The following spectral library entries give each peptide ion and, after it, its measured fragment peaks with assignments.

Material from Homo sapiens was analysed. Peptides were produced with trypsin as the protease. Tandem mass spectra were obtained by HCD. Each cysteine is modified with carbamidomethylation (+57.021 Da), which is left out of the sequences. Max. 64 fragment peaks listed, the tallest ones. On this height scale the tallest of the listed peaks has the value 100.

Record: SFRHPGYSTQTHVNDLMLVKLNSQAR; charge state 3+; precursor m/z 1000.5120
110.07 25 immonium H
115.09 6
120.08 5 immonium F
142.76 5
175.12 9 y1
179.05 13
221.38 6
266.13 6
266.26 5
332.14 6
391.21 29 b3
461.24 8 y4
528.27 46 b4
575.29 29 y5
593.44 6
622.79 9 b11-H2O^2
636.88 8 y11^2
639.72 6
677.82 8
678.32 14
686.33 35
688.37 57 y6
691.31 8 b12-H2O^2
700.32 58 b12^2
735.86 27
749.86 39 b13^2
806.87 17 b14^2
807.38 10
816.46 62 y7
817.48 12
855.88 8 b15-NH3^2
864.39 100 b15^2
906.94 7
915.54 50 y8
920.94 51 b16^2
972.96 12
985.84 12
986.46 62 b17^2
991.94 7
994.51 9 precursor-H2O^3
994.85 77 precursor-NH3^3
1028.61 36 y9
1028.99 9
1029.64 24
1043.00 40 b18^2
1043.49 60
1087.68 8
1092.54 23 b19^2
1093.03 43 b19^2 M+1
1156.56 8 b20^2
1159.67 40 y10
1160.66 24
1236.63 14 y22^2
1237.14 29 y22^2 M+1
1262.59 9 b11
1272.74 28 y11
1275.79 8
1501.82 55 y13
1600.87 10 y14
1601.85 8
Estimated confidence: very high

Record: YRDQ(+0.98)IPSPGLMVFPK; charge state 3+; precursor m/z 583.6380
120.08 36 immonium F
129.10 29 y1-H2O
130.09 11 y1-NH3
131.08 8
136.08 39 immonium Y
147.11 21 y1
155.08 16 internal-PG
157.10 18 internal-PS-CO
157.13 6
173.13 34
175.12 21
185.09 12 internal-PS
187.14 9
199.18 7
200.14 8
201.12 11
217.13 8 internal-LM-CO
219.11 16
226.15 9 y2-H2O
244.16 56 y2
245.13 6 internal-LM
261.16 6
267.12 10
268.16 16 internal-PGL
302.15 5 internal-GLM
303.15 7 b2-NH3
331.15 5
387.69 8 b6^2
391.23 24 y3
399.20 16 internal-PGLM
435.20 11 b3
444.75 47 y8^2
465.74 8
474.26 15
490.30 13 y4
498.28 16 internal-PGLMV
536.24 18 a4
548.30 7
564.24 100 b4
574.31 28
617.34 7
621.34 16 y5
623.32 6
630.86 20
633.85 7
645.34 15 internal-PGLMVF
649.33 21 a5
650.41 8
661.30 6
677.32 97 b5
687.40 11
734.43 11 y6
749.47 10
791.45 34 y7
833.42 27 a7
843.40 22 b7-H2O
861.41 34 b7
871.36 16
873.38 6
888.50 39 y8
963.55 8
975.53 8 y9
985.52 8
1015.47 11 b9
Estimated confidence: very high

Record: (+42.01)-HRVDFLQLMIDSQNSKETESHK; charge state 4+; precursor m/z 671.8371
110.07 21 immonium H
111.06 15
120.08 28 immonium F
129.07 6
129.10 24 y1-H2O
130.09 6 y1-NH3
147.11 12 y1
169.13 35
172.12 11
197.13 6
216.10 5 internal-SQ
217.14 51 internal-LM-CO
224.14 5
225.10 24 internal-SH
242.15 15 internal-LQ
245.13 18 internal-LM
266.16 17 y2-H2O
284.17 15 y2
313.12 6
350.69 6
353.20 12 y3-H2O
360.16 7 internal-MID
371.21 33 y3
440.23 29
469.75 5 b7^2
500.25 13 y4
533.25 56 b4-NH3
537.28 12
550.28 45 b4
583.29 7 y5-H2O
587.30 93
601.30 22 y5
628.80 6 y11-H2O^2
637.80 28 y11^2
680.32 50 b5-NH3
695.32 32 y12^2
697.35 100 b5
699.36 5
700.38 41
712.33 16 y6-H2O
723.39 10
730.34 29 y6
751.86 30 y13^2
782.44 12 a6
793.40 18 b6-NH3
808.37 5 y14-H2O^2
810.43 36 b6
817.37 29 y14^2
817.89 12
828.44 54
858.44 6 y7
873.93 12 y15^2
874.41 10
921.46 41 b7-NH3
922.46 23
938.49 78 b7
941.52 16
945.47 19 y8
1035.56 11
1042.49 13 y9-NH3
1051.58 28 b8
1059.51 21 y9
1183.62 5
1274.62 10 y11
Estimated confidence: very high

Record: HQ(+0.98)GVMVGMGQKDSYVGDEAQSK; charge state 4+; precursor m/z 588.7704
101.07 12 immonium Q
102.05 10 immonium E
104.05 35 immonium M
110.07 33 immonium H
120.08 10
127.05 9
129.10 59 y1-H2O
136.08 82 immonium Y
137.12 30
147.11 9 y1
159.08 5
173.05 12 internal-GD
173.13 13
181.14 4
183.08 4 internal-EA-H2O
189.07 4 internal-GM
200.10 4 internal-AQ
201.09 14 internal-EA
216.13 4 y2-H2O
234.14 25 y2
249.10 11 b2-H2O
266.12 11
267.11 14 b2
302.10 5 internal-GDE
342.20 5
344.19 5 y3-H2O
345.18 14 y3-NH3
362.20 6 y3
373.13 6 internal-GDEA
395.20 6 a4
422.21 6
423.20 33 b4
433.24 27 y4
494.22 5 internal-KDSY
501.19 4
544.27 5 y5-H2O
553.25 13
554.24 42 b5
562.28 28 y5
563.28 6
626.28 4 b12-H2O^2
635.29 10 b12^2
652.32 5
653.31 23 b6
669.80 12 b13-H2O^2
670.30 14 b13-NH3^2
677.31 15 y6
678.81 28 b13^2
679.30 24
710.33 14 b7
717.32 4
734.33 100 y7
746.34 9
746.84 11
751.33 6 b14-H2O^2
760.34 11 b14^2
777.39 4
833.39 15 y8
841.37 15 b8
850.37 5 y16^2
867.36 16
1026.44 10 b10
1043.47 4 y20^2
2209.72 5
Estimated confidence: very high

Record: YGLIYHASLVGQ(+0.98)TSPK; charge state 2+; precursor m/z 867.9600
120.08 12
129.10 59 y1-H2O
130.09 11 y1-NH3
136.08 22 immonium Y
143.01 6
147.11 42 y1
154.27 6
157.11 7
167.40 9
169.57 7
173.09 8
175.12 26
185.16 24
213.59 11
221.09 19 b2
222.67 9
226.12 44
244.16 100 y2
251.15 10
275.25 8
282.18 10
289.15 12
301.13 13 internal-YH
334.17 90 b3
358.21 15
413.33 10
419.26 24 a4
432.24 11 y4
447.26 21 b4
451.23 21
466.25 10
499.25 13
517.28 13
532.41 12
539.30 12
596.32 23
618.32 18 y6
643.36 18
643.87 25
644.83 12 y12^2
717.38 50 y7
747.39 17 b6
755.34 21
757.91 12 y14^2
818.41 24 b7
858.95 12 precursor-H2O^2
884.44 17
916.51 15
917.49 51 y9
919.00 13
934.47 15
954.48 13
961.94 15
988.54 92 y10
1125.59 78 y11
1126.60 16
1191.62 45
1288.66 80 y12
1289.68 18
Estimated confidence: high